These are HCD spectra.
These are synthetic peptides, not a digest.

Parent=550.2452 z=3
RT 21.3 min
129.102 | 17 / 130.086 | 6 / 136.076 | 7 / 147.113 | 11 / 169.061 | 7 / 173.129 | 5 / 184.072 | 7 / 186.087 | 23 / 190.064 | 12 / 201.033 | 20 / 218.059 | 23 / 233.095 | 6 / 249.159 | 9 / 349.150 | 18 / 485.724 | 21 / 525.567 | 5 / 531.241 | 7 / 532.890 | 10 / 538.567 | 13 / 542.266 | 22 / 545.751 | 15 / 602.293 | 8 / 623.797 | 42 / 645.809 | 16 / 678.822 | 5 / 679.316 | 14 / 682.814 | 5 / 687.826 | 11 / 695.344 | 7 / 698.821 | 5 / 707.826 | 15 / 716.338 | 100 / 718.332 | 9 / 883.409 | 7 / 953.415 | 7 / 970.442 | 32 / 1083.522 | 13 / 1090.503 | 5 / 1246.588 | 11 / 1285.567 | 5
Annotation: 716.338 y11++, 623.797 y9++, 970.442 y7, 218.059 b2, 186.087 int GQ, 542.266 y8++, 485.724 y7++, 349.150 int GQY, 129.102 y1-H2O, 707.826 y11-NH3++, 679.316 y10-NH3++, 1083.522 y8, 190.064 a2, 687.826 y10++, 1246.588 y9, 147.113 y1, 953.415 y7-NH3, 136.076 imm Y, 531.241 y12+++, 883.409 y6, 130.086 y1-NH3, 678.822 y10-H2O++
Best hit: GC[Carbamidomethyl]GQYISYRC[Carbamidomethyl]QEK
Match confidence: confident, 99%
PTMs: carbamidomethylation on C2 and carbamidomethylation on C10
Theoretical neutral mass: 1647.7134 Da
Error: +0.2 ppm
Matched intensity: 73%
Order not shown by the fragments: Y8-E12